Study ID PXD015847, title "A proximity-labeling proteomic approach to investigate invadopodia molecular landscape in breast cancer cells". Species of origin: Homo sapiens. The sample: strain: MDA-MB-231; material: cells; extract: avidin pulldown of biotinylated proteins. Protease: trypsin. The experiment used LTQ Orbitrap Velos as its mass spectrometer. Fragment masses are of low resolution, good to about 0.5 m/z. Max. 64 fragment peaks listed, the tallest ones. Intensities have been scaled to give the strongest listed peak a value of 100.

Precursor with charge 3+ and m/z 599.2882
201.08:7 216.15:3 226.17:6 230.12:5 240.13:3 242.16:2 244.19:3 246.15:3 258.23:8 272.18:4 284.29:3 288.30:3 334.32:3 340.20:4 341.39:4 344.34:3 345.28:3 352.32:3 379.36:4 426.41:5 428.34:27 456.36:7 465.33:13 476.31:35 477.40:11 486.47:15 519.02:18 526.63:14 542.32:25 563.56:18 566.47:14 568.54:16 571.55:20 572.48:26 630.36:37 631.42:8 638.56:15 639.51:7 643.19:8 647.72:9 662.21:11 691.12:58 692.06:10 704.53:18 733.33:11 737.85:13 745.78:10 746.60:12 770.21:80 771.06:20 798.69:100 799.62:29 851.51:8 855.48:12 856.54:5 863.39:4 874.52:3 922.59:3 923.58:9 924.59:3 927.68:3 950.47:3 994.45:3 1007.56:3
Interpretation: AESQSQE(+57.02)KM(+15.99)DISTLR, probability 25% / AE(+57.02)SQSQEKM(+15.99)DISTLR, probability 25% / AESQSQEK(+57.02)M(+15.99)DISTLR, probability 20% / (+57.02)-AESQSQEKM(+15.99)DISTLR, probability 10%
The fragments leave the site open.
From protein: SH3 and PX domain-containing protein 2A (SH3PXD2A, Q5TCZ1)
Location: 765-779
Precursor neutral mass: 1794.843 Da
Peak labels (first sequence): 476.31 -> y4; 851.51 -> y7; 647.72 -> y10++; 691.12 -> y11++; 798.69 -> y13++; 201.08 -> b2; 638.56 -> y10-H2O++; 704.53 -> y6 or b12++; 745.78 -> b13-H2O++ or y12-H2O++; 477.40 -> y4 isotope